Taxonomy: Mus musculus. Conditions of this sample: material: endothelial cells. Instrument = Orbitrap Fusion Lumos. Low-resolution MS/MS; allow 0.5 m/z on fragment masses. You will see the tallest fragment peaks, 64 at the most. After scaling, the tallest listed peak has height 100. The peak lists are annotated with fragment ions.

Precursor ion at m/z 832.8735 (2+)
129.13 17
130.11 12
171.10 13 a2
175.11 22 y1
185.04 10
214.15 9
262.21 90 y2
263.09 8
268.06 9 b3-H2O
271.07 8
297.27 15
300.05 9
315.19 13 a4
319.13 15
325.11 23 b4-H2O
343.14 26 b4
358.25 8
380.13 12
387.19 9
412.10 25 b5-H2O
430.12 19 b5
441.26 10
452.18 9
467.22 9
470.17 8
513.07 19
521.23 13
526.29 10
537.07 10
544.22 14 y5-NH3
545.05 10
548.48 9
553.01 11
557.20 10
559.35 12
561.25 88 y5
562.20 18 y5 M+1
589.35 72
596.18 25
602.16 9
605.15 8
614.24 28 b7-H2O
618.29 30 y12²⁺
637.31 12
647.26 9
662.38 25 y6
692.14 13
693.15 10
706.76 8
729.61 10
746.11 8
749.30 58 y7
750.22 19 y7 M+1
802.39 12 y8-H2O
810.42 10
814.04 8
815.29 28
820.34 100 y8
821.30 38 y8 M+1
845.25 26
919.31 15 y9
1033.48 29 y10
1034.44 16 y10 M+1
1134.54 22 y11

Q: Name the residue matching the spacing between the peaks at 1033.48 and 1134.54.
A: The match is threonine (T): gap 101.06, residue mass 101.05.

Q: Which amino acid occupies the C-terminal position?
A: R = arginine.

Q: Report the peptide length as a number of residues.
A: 17 residues.

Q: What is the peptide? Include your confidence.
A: [Gln->pyro-Glu]-QSSGSTTNVASTPSDSR 0.99

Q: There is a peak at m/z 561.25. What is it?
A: m/z 561.25, ion y5, the last 5 residues (PSDSR), charge 1+.

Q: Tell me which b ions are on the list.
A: b4 and b5.

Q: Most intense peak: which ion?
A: The ion y8 accounts for m/z 820.34: the last 8 residues (ASTPSDSR), charge 1+.

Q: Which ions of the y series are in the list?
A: y1, y2, y5, y6, y7, y8, y9, y10, y11 and y12.